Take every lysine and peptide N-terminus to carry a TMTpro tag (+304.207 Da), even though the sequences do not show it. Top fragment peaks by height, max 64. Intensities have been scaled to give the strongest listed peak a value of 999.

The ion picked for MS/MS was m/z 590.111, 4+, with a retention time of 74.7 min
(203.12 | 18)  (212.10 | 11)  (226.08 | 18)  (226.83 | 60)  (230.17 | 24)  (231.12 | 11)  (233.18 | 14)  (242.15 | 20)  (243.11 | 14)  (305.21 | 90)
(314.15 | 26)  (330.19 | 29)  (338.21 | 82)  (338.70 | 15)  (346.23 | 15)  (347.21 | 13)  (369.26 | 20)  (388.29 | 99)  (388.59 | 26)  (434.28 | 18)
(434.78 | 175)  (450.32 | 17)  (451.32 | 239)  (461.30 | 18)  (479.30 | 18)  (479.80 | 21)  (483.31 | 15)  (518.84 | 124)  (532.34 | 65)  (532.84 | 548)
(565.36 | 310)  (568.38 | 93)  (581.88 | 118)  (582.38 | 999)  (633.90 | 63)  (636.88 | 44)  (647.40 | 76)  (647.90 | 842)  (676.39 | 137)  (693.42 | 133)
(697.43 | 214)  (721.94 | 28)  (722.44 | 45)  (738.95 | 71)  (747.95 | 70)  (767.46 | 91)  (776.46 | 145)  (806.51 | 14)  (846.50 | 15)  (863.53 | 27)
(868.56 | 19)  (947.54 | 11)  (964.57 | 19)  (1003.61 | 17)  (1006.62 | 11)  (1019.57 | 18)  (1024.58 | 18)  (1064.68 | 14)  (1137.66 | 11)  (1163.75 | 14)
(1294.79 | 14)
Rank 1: KMPVVMVTGLQNK
Probability: 99%
Modified residues: only the fixed ones
Explained intensity: 78%
Bond coverage: 12 of 12
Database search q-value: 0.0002
Protein: Penicillin-binding protein activator LpoB (Bd0220, Q6MR79)
Order taken from the database: none
Annotation: 203.12 int(VM-28); 231.12 int(VM); 242.15 int(LQ); 243.11 int(QN); 305.21 intact tag; 338.70 y3-17^2; 347.21 y3^2; 369.26 b1^2; 434.78 b2^2; 451.32 y1; 483.31 b3^2; 532.84 b4^2; 565.36 y2; 582.38 b5^2; 647.90 b6^2; 676.39 y3-17; 693.42 y3; 697.43 b7^2; 738.95 b8-18^2; 747.95 b8^2; 767.46 b9-18^2; 776.46 b9^2; 806.51 y4; 846.50 y5-17; 863.53 y5; 868.56 b2; 947.54 y6-17; 964.57 y6; 1064.68 b4; 1163.75 b5; 1294.79 b6

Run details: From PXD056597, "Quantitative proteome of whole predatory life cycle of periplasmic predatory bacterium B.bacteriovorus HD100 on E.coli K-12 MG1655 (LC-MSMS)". Organism: Bdellovibrio bacteriovorus HD100. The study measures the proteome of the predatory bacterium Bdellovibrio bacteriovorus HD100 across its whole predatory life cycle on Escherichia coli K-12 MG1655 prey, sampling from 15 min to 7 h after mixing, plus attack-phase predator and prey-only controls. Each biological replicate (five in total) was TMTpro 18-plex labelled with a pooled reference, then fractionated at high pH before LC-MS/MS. Sample conditions: strain: HD100 and K-12 MG1655; material: cell pellet; genotype: wild type; medium: Ca/HEPES buffer. Enzyme used for proteolysis: trypsin. The experiment used Orbitrap Fusion Lumos as its mass spectrometer.